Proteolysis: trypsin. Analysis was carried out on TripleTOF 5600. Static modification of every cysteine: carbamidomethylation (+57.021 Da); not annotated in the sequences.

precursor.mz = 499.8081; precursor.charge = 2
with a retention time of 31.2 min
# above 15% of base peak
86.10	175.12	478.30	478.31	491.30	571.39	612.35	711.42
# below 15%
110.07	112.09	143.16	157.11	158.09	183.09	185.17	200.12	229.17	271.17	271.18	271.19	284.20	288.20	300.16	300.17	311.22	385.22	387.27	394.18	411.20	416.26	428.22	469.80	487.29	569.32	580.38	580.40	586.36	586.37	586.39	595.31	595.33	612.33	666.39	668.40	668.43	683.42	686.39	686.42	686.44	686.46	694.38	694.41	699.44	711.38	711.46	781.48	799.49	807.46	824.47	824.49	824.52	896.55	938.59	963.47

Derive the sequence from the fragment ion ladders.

Precursor m/z 499.8081, charge 2+, neutral mass 997.602 Da.

In the y series, reading runs from the C-terminus and begins at water plus a proton (19.018):
y1 175.12: +156.10 = R
y2 288.20: +113.08 = L/I
y3 387.27: +99.07 = V
y5 571.39: +184.12 = a gap (could be A + L/I, in either order)
y6 686.42: +115.03 = D
y7 799.49: +113.07 = L/I
Going from the last y ion to the whole peptide (MH+): 199.12 = a gap (could be A + K, in either order)

b fragments, read from the N-terminus, starting with one proton (1.007):
b ion 200.12: +199.11 = a gap (could be A + K, or A + Q, in either order)
b ion 428.22: +228.10 = a gap (could be D + L/I, or E + V, or M + P, or N + N, in either order)
b ion 612.35: +184.13 = a gap (could be A + L/I, in either order)
b ion 711.42: +99.07 = V
b ion 824.49: +113.07 = L/I
Last b ion to whole peptide (MH+, less water): 156.11 = R

Reading, N- to C-terminus: [199.11]LD[184.13]VLR (unresolved stretches are given as masses). L is written for L/I.

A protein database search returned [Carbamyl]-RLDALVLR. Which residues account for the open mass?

199.11: [Carbamyl]-R, 199.107 by calculation
184.13: AL, 184.121 by calculation
The peptide's calculated mass is 997.603 Da.

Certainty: 0.90
Fragment annotation: 491.30: parent-NH3²⁺, 175.12: y1, 571.39: y5, 86.10: Imm-L/I, 711.42: b6, 612.35: b5, 799.49: y7, 428.22: b3, 686.42: y6, 411.20: b3-NH3, 200.12: b1, 271.17: y2-NH3, 824.49: b7, 158.09: y1-NH3, 694.38: b6-NH3, 668.40: y6-H2O, 387.27: y3, 595.31: b5-NH3, 288.20: y2, 781.48: y7-H2O, 807.46: b7-NH3, 284.20: int. ALV